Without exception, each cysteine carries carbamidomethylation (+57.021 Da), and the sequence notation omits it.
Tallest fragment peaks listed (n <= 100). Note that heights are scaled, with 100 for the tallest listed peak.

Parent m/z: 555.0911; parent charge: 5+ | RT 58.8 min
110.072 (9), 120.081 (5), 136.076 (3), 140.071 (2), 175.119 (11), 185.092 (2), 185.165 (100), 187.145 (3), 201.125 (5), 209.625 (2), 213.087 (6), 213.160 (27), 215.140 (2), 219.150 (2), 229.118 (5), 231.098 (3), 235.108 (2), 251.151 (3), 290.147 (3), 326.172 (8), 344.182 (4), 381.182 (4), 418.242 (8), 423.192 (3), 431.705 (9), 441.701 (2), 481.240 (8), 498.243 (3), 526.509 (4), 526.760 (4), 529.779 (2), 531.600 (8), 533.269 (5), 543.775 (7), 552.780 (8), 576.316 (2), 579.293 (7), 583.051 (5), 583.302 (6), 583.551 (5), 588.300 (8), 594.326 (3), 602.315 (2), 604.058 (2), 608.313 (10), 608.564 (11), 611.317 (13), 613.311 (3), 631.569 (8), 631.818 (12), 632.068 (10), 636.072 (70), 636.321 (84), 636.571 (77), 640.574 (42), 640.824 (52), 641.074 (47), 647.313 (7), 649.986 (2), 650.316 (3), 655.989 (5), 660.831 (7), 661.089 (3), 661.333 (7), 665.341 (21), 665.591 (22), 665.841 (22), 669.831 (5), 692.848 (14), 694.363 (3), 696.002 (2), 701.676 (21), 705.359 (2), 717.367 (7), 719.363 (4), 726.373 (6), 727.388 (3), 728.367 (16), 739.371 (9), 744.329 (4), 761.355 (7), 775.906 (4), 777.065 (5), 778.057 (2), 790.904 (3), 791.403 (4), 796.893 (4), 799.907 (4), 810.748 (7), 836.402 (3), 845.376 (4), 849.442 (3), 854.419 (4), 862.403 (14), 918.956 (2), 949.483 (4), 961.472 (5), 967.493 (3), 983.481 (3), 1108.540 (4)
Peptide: LVETLLHEMIHAYLFVTNNDKDR
Posterior probability: 99%
Mods: none
Formula: C124H195N33O37S
Mass error: +2.8 ppm
Neutral mass: 2770.419 Da
Residues the ladder does not order: L1-V2, M9-I10
Assignments: 175.119: y1, 290.147: y2, 418.242: y3, 209.625: y3^2, 533.269: y4, 647.313: y5, 761.355: y6, 381.182: y6^2, 862.403: y7, 431.705: y7^2, 961.472: y8, 481.240: y8^2, 1108.540: y9, 611.317: y10^2, 692.848: y11^2, 728.367: y12^2, 796.893: y13^2, 531.600: y13^3, 918.956: y15^2, 983.481: y16^2, 655.989: y16^3, 701.676: y17^3, 739.371: y18^3, 777.065: y19^3, 810.748: y20^3, 213.160: b2, 775.906: b13^2, 744.329: y6-NH3, 845.376: y7-NH3, 423.192: y7-NH3^2, 602.315: y10-H2O^2, 719.363: y12-H2O^2, 185.165: a2, 326.172: internal ETL-H2O, 344.182: internal ETL, 110.072: Imm-H, 120.081: Imm-F, 136.076: Imm-Y

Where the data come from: The specimen is from Homo sapiens. Tandem mass spectra were obtained by HCD.